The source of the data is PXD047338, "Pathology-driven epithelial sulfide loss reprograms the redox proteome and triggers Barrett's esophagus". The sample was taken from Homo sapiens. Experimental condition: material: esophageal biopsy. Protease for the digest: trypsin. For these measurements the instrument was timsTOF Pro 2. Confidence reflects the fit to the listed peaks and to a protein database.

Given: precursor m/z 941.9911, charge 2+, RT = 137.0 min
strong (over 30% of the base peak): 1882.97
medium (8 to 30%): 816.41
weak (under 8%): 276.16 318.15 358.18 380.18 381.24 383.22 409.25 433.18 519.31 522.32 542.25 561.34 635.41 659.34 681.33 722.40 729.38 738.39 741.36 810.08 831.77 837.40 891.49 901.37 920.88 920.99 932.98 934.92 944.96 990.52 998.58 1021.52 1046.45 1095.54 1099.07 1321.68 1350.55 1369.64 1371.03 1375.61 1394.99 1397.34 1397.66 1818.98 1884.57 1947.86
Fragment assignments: y2 (276.16), y7 (816.41), y12^2 (681.33), b4 (409.25), b5 (522.32), b6 (635.41), b14-17^2 (738.39), parent-18^2 (932.98), parent (1882.97)
Possible peptides:
  [-18.0106]-ELAILLGM[+15.9949]LDPAEKDEK	0.35
  none of these	0.65